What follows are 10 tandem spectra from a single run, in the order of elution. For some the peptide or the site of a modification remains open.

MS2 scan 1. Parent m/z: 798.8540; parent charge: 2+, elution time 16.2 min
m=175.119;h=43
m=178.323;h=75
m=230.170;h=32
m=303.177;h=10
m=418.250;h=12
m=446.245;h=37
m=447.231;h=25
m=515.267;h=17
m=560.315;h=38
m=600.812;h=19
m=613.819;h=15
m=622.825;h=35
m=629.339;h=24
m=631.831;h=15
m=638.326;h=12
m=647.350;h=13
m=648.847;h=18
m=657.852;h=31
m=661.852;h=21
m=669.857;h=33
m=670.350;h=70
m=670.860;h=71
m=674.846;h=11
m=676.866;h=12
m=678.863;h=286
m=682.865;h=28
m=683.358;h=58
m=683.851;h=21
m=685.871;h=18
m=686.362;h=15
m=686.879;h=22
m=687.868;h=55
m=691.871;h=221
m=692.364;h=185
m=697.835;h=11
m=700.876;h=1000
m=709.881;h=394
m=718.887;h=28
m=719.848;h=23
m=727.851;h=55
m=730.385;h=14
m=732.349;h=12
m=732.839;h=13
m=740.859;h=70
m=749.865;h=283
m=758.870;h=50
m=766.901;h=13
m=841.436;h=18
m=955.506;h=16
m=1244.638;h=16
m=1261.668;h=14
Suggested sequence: (+229.16)-SES(+79.97)RT(+79.97)SLGSQR
P(correct): 40%
Next best: (+229.16)-SES(+79.97)RTS(+79.97)LGSQR (prob. 35%); (+229.16)-S(+79.97)ESRT(+79.97)SLGSQR (prob. 5%)
Same sequence; the site is what is uncertain.
Organism: Mus musculus
Measured neutral mass: 1595.693 Da
Fragment matches, taking the likeliest candidate:
  175.119 y1
  230.170 intact tag
  303.177 y2
  418.250 a2
  446.245 b2
  447.231 y4
  515.267 b3-H3PO4
  560.315 y5
  629.339 y6-H2O
  647.350 y6
  730.385 y7-H3PO4
  749.865 precursor-H3PO4++

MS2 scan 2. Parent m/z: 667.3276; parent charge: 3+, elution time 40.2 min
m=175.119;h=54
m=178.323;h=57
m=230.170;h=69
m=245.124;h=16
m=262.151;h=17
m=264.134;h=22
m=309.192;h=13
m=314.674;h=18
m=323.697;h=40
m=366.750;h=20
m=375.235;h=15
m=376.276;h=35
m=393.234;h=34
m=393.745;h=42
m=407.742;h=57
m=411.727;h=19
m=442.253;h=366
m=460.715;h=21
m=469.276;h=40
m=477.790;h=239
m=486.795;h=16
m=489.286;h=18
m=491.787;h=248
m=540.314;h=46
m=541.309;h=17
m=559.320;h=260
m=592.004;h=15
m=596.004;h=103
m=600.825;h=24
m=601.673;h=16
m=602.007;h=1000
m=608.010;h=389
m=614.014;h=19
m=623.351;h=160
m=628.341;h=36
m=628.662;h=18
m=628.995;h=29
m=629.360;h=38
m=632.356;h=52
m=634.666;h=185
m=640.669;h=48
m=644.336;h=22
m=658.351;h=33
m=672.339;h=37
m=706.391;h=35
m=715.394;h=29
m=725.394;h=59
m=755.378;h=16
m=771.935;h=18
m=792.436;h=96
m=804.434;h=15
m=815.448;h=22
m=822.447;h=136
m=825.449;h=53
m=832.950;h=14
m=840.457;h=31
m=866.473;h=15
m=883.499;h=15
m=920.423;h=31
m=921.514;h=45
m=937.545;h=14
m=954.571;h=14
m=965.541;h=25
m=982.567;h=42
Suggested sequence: (+229.16)-YPRPAS(+79.97)VPPS(+79.97)PSLSR
P(correct): 90%
Next best: none found
PTMs: a TMT 6/10/11-plex tag on the N-terminus, phosphorylation on S6 and phosphorylation on S10
Organism: Mus musculus
Measured neutral mass: 1998.961 Da
Fragment matches:
  175.119 y1
  230.170 intact tag
  245.124 y2-NH3
  262.151 y2
  314.674 y6-H3PO4++
  323.697 b3++
  375.235 y3
  393.234 b1
  407.742 b5++
  411.727 y8-H3PO4++
  442.253 b6-H3PO4++
  460.715 y8++
  491.787 b7-H3PO4++
  540.314 b8-H3PO4++
  541.309 y5-H2O
  559.320 y5
  628.341 y6-H3PO4
  629.360 b3-NH3
  634.666 precursor-H3PO4+++
  672.339 b10-H3PO4++
  725.394 y7-H3PO4
  755.378 y14-H3PO4++
  822.447 y8-H3PO4
  883.499 b6-H3PO4
  920.423 y8
  921.514 y9-H3PO4
  982.567 b7-H3PO4

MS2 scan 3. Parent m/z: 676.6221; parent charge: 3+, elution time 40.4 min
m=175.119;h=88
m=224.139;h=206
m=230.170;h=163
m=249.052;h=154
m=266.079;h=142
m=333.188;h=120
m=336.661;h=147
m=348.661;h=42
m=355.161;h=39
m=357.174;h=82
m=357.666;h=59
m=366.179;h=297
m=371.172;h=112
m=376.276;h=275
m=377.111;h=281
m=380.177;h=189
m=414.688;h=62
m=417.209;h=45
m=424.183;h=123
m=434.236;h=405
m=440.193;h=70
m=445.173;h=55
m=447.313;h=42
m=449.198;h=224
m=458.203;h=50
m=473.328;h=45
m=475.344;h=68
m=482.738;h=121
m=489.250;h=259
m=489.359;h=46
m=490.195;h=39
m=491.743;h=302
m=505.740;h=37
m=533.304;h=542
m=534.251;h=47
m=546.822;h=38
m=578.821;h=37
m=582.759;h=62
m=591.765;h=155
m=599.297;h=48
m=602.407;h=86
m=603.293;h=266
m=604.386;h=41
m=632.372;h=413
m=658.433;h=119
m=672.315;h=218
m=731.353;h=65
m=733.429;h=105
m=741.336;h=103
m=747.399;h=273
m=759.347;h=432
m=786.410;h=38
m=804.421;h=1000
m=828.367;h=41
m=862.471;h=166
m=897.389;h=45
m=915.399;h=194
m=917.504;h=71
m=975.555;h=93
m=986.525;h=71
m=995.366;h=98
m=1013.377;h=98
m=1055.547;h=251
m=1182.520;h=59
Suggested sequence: (+229.16)-SGDNS(+79.97)SSS(+79.97)LGDVVTGTR
P(correct): 85%
Next best: (+229.16)-SGDNS(+79.97)SS(+79.97)SLGDVVTGTR (prob. 10%)
Same sequence; the site is what is uncertain.
PTMs: a TMT 6/10/11-plex tag on the N-terminus, phosphorylation on S5 and phosphorylation on S8
Organism: Mus musculus
Measured neutral mass: 2026.844 Da
Fragment matches, taking the likeliest candidate:
  175.119 y1
  230.170 intact tag
  333.188 y3
  417.209 y4-NH3
  434.236 y4
  489.250 b3
  533.304 y5
  603.293 b4
  632.372 y6
  672.315 b5-H3PO4
  747.399 y7
  759.347 b6-H3PO4
  786.410 y8-H2O
  804.421 y8
  917.504 y9
  986.525 y10-H3PO4
  1013.377 b8-H3PO4

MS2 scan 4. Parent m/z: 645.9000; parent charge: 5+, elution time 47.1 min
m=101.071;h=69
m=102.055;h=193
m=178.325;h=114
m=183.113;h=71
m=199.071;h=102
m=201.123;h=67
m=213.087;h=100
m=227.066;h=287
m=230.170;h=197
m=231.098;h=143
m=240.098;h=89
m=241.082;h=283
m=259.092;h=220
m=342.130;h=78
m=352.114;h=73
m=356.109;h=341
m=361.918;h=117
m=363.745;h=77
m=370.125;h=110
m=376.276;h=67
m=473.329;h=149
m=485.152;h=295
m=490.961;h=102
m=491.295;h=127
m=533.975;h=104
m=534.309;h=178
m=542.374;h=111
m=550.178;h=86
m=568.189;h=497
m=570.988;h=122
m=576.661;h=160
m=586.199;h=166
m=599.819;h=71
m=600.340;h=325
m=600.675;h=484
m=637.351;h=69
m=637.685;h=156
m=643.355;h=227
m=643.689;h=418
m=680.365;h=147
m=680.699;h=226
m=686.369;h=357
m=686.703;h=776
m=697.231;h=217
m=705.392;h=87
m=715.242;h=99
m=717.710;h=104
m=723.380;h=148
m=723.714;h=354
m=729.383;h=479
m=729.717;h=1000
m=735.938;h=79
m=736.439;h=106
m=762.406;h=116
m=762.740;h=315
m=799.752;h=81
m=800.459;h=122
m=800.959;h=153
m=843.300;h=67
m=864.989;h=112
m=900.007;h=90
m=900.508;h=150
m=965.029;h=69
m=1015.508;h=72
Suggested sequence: (+42.01)-S(+79.97)DEETEQVEEEAQEEEEK(+229.16)PRPK(+229.16)
P(correct): 99%
Next best: none found
PTMs: acetylation on the N-terminus, phosphorylation on S1, a TMT 6/10/11-plex tag on K18 and a TMT 6/10/11-plex tag on K22
Organism: Mus musculus
Measured neutral mass: 3224.464 Da
Fragment matches:
  101.071 immonium Q
  102.055 immonium E
  227.066 b2-H3PO4
  230.170 intact tag
  356.109 b3-H3PO4
  361.918 y5+++
  363.745 y4++
  376.276 y1
  473.329 y2
  485.152 b4-H3PO4
  490.961 y8+++
  491.295 y8+++ isotope
  533.975 y9+++
  534.309 y9+++ isotope
  542.374 y5++
  576.661 y10+++
  586.199 b5-H3PO4
  600.340 y11+++
  600.675 y11+++ isotope
  643.355 y12+++
  643.689 y12+++ isotope
  686.369 y13+++
  686.703 y13+++ isotope
  715.242 b6-H3PO4
  729.383 y14+++
  729.717 y14+++ isotope
  735.938 y8++
  736.439 y8++ isotope
  762.406 y15+++
  800.459 y9++
  800.959 y9++ isotope
  843.300 b7-H3PO4
  900.007 y11++
  900.508 y11++ isotope

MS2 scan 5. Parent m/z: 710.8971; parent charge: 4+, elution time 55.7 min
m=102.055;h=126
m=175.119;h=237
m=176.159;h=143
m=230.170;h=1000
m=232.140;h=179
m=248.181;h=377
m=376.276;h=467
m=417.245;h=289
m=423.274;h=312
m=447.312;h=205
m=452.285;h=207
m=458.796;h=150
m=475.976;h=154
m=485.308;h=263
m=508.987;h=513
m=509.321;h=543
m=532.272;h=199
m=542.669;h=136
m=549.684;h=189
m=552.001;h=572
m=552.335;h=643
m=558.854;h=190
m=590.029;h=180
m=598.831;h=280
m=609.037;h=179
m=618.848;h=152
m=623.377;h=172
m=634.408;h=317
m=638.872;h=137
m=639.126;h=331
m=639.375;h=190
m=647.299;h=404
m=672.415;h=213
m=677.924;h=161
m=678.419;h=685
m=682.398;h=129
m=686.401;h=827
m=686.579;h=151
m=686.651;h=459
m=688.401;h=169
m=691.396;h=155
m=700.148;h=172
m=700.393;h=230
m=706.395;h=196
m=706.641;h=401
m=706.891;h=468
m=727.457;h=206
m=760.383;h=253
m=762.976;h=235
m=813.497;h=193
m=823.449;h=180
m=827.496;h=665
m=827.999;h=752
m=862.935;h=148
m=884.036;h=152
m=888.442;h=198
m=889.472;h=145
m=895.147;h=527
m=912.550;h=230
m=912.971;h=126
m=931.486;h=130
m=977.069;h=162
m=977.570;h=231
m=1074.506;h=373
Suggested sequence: (+229.16)-K(+229.16)LSETVEETEGNSFK(+229.16)LEGR
P(correct): 90%
Next best: none found
PTMs: a TMT 6/10/11-plex tag on the N-terminus, a TMT 6/10/11-plex tag on K1 and a TMT 6/10/11-plex tag on K15
Organism: Mus musculus
Measured neutral mass: 2839.559 Da
Fragment matches:
  102.055 immonium E
  175.119 y1
  230.170 intact tag
  232.140 y2
  458.796 b4++
  509.321 b5++
  558.854 b6++
  618.848 y9++
  623.377 b7++
  706.395 precursor-H2O++++
  706.641 precursor-NH3++++
  706.891 precursor-NH3++++ isotope
  862.935 y13++

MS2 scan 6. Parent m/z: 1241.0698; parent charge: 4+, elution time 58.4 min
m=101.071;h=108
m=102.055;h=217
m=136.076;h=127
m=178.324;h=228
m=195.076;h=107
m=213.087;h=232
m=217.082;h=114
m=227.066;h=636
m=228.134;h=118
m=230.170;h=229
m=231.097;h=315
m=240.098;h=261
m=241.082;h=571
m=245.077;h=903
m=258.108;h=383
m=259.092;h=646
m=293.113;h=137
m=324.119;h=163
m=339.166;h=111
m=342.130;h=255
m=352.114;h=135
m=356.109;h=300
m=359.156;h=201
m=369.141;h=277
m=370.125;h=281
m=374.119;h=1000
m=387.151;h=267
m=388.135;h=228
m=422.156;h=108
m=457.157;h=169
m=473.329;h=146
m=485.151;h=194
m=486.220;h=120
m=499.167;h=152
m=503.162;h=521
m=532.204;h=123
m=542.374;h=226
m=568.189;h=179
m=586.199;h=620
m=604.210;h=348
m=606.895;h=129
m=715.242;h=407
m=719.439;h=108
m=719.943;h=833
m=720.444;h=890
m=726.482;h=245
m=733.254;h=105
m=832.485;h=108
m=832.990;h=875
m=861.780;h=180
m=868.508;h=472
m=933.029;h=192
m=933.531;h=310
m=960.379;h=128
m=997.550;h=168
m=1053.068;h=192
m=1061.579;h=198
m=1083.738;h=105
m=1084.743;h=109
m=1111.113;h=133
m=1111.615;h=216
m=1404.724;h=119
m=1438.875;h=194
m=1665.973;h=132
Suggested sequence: (+42.01)-SDEETEQVEEQYEEEEEAQEEEVQEEAPEPEEK(+229.16)PRPK(+229.16)
P(correct): 90%
Next best: none found
PTMs: acetylation on the N-terminus, a TMT 6/10/11-plex tag on K33 and a TMT 6/10/11-plex tag on K37
Organism: Mus musculus
Measured neutral mass: 4960.250 Da
Fragment matches:
  101.071 immonium Q
  102.055 a1
  136.076 immonium Y
  213.087 int ET-H2O
  217.082 a2
  227.066 b2-H2O
  228.134 int QV
  230.170 intact tag
  231.097 int ET
  240.098 int EQ-H2O
  241.082 int EE-H2O
  245.077 b2
  258.108 int EQ
  259.092 int EE
  293.113 int YE
  356.109 b3-H2O
  359.156 int TEQ
  369.141 int EEQ-H2O
  370.125 int EEE-H2O
  374.119 b3
  387.151 int EEQ
  388.135 int EEE
  422.156 int YEE
  473.329 y2
  485.151 b4-H2O
  486.220 int EQVE
  503.162 b4
  542.374 y5++
  586.199 b5-H2O
  604.210 b5
  606.895 y6++
  715.242 b6-H2O
  719.943 y8++
  720.444 y8++ isotope
  726.482 y4
  733.254 b6
  832.990 y10++
  868.508 y11++
  933.029 y12++
  933.531 y12++ isotope
  960.379 b8
  997.550 y13++
  1053.068 y14-NH3++
  1061.579 y14++
  1083.738 y5
  1084.743 y5 isotope
  1111.113 y15++
  1111.615 y15++ isotope
  1438.875 y8

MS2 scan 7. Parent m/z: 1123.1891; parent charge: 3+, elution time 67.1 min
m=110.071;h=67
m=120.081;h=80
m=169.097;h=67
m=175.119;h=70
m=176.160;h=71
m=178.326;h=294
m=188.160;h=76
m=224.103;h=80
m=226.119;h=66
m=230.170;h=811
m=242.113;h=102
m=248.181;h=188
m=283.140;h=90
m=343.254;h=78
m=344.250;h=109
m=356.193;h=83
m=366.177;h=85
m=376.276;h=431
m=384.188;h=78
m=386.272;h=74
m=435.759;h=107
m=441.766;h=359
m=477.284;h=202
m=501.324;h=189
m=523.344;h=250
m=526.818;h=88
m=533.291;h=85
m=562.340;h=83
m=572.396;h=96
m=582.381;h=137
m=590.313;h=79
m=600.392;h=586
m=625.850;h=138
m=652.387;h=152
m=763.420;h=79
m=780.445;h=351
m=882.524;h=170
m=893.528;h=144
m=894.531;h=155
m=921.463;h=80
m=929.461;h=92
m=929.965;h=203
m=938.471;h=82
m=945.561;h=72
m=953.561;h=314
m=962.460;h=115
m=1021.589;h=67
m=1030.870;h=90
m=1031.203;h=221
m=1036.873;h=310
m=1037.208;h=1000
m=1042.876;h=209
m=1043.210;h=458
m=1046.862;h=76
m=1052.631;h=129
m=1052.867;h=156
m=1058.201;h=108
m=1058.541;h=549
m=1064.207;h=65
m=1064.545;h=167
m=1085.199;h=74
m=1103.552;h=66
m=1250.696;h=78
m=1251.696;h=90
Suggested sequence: (+229.16)-RRAGAEGSS(+79.97)NVFS(+79.97)M(+15.99)FDQTQIQEFK(+229.16)
P(correct): 35%
Next best: (+229.16)-RRAGAEGS(+79.97)SNVFS(+79.97)M(+15.99)FDQTQIQEFK(+229.16) (prob. 25%); (+229.16)-RRAGAEGS(+79.97)S(+79.97)NVFSM(+15.99)FDQTQIQEFK(+229.16) (prob. 20%)
Same sequence; the site is what is uncertain.
Measured neutral mass: 3366.545 Da
Fragment matches, taking the likeliest candidate:
  120.081 immonium F
  230.170 intact tag
  376.276 y1
  386.272 b1
  435.759 b6++
  523.344 y2
  625.850 y8++
  652.387 y3
  763.420 y4-NH3
  780.445 y4
  893.528 y5
  894.531 y5 isotope
  1021.589 y6
  1250.696 y8
  1251.696 y8 isotope

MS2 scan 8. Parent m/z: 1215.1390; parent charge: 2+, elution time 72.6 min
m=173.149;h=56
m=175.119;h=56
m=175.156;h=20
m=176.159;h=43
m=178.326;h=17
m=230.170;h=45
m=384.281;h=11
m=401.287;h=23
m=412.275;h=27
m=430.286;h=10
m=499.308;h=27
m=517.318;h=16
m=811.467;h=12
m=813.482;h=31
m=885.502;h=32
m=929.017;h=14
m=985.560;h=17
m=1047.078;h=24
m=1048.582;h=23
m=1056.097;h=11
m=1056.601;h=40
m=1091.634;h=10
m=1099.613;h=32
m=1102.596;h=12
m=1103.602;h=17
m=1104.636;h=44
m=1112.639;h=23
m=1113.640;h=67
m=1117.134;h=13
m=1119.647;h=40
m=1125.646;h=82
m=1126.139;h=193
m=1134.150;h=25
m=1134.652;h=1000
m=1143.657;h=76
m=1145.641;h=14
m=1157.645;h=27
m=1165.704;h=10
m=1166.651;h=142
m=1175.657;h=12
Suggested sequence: (+229.16)-SLSPT(+79.97)YIELM(+15.99)RPVSELIR
P(correct): 55%
Next best: (+229.16)-SLS(+79.97)PTYIELM(+15.99)RPVSELIR (prob. 25%); (+229.16)-SLSPTY(+79.97)IELM(+15.99)RPVSELIR (prob. 5%)
Same sequence; the site is what is uncertain.
Organism: Mus musculus
Measured neutral mass: 2428.263 Da
Fragment matches, taking the likeliest candidate:
  175.119 y1
  230.170 intact tag
  401.287 y3
  412.275 b2-H2O
  430.286 b2
  499.308 b3-H2O
  517.318 b3
  813.482 y7
  1102.596 b8-H3PO4
  1165.704 y10-CH4SO

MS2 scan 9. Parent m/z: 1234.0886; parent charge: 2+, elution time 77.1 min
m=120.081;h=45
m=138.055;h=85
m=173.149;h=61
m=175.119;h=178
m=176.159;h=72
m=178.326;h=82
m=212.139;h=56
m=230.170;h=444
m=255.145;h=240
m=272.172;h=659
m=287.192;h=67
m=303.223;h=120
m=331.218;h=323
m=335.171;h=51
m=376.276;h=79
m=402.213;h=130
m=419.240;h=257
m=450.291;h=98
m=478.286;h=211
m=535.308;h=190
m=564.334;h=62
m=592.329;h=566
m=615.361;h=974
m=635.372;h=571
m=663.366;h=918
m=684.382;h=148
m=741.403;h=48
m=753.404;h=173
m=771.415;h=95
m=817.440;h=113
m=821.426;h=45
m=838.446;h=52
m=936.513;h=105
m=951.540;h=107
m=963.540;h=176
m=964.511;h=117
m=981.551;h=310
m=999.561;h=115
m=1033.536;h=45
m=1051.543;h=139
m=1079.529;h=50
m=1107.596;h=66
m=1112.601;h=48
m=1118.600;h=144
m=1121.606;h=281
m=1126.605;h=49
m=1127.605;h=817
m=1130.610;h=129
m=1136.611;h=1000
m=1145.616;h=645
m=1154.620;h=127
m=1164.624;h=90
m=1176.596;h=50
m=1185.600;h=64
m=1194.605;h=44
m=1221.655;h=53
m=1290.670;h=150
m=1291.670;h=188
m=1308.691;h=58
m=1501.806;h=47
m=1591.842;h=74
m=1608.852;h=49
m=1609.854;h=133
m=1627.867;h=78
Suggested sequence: (+229.16)-TFGGAPGFSLGS(+79.97)PLSS(+79.97)PVFPR
P(correct): 98%
Next best: none found
PTMs: a TMT 6/10/11-plex tag on the N-terminus, phosphorylation on S12 and phosphorylation on S16
Organism: Mus musculus
Measured neutral mass: 2466.163 Da
Fragment matches:
  120.081 immonium F
  175.119 y1
  230.170 intact tag
  255.145 y2-NH3
  272.172 y2
  303.223 a1
  331.218 b1
  402.213 y3-NH3
  419.240 y3
  450.291 a2
  478.286 b2
  535.308 b3
  564.334 a4
  592.329 b4
  615.361 y5
  635.372 a5
  663.366 b5
  684.382 y6-H3PO4
  771.415 y7-H3PO4
  817.440 b7
  936.513 a8
  964.511 b8
  981.551 y9-H3PO4
  1033.536 b9-H2O
  1051.543 b9
  1079.529 y9
  1164.624 b10
  1221.655 b11
  1290.670 b12-H3PO4
  1291.670 b12-H3PO4 isotope

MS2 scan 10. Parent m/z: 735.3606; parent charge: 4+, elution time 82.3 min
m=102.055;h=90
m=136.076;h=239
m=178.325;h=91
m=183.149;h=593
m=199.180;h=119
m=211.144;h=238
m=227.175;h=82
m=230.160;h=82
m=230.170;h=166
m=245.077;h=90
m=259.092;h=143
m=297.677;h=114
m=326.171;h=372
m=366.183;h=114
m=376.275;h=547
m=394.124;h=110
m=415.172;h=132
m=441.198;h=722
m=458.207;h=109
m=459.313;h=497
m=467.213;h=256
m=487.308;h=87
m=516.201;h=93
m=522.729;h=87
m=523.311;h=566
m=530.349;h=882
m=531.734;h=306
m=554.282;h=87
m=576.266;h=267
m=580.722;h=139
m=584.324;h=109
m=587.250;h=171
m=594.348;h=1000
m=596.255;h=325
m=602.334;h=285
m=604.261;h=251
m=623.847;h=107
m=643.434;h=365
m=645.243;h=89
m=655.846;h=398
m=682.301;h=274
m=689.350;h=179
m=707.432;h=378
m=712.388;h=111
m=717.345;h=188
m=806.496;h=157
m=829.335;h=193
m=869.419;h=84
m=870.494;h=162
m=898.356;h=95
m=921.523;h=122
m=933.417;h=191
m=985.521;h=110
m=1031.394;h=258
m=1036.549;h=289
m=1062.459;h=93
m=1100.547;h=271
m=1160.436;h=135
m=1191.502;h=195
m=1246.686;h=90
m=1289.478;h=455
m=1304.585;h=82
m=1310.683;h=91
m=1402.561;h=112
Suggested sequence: (+229.16)-S(+79.97)LGDM(+15.99)SDEELLLPIDDYLAM(+15.99)K(+229.16)
P(correct): 98%
Next best: none found
PTMs: a TMT 6/10/11-plex tag on the N-terminus, phosphorylation on S1, oxidation on M5, oxidation on M20 and a TMT 6/10/11-plex tag on K21
Organism: Mus musculus
Measured neutral mass: 2937.413 Da
Fragment matches:
  102.055 immonium E
  136.076 immonium Y
  183.149 int LP-CO
  199.180 int LL-CO
  211.144 int LP
  227.175 int LL
  230.170 intact tag
  245.077 int DE
  259.092 int EE
  297.677 y3++
  326.171 int PID
  376.275 y1
  394.124 int DDY
  441.198 int PIDD
  459.313 y2-CH4SO
  523.311 y2
  530.349 y3-CH4SO
  584.324 b4-H3PO4
  594.348 y3
  604.261 int PIDDY
  623.847 y9-CH4SO++
  643.434 y4-CH4SO
  655.846 y9++
  682.301 b4
  707.432 y4
  712.388 y10++
  717.345 int PIDDYL
  806.496 y5-CH4SO
  829.335 b5
  870.494 y5
  898.356 b6-H2O
  921.523 y6-CH4SO
  933.417 b7-H3PO4
  985.521 y6
  1031.394 b7
  1036.549 y7-CH4SO
  1062.459 b8-H3PO4
  1100.547 y7
  1160.436 b8
  1191.502 b9-H3PO4
  1246.686 y9-CH4SO
  1289.478 b9
  1304.585 b10-H3PO4
  1310.683 y9
  1402.561 b10

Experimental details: The analysed material came from Mus musculus. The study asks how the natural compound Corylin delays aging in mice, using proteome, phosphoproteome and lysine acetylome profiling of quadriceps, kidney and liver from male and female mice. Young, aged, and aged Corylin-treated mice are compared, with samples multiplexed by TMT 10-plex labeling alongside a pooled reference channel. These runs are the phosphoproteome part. Sample conditions: strain: C57BL/6J; material: quadriceps muscle; extract: TiO2 phosphopeptide enrichment (acetyl-lysine flow-through); sex: male; mixed groups: young, aged, aged + Corylin, pooled reference. The sample was digested using trypsin. Instrument for these spectra: Orbitrap Fusion Lumos.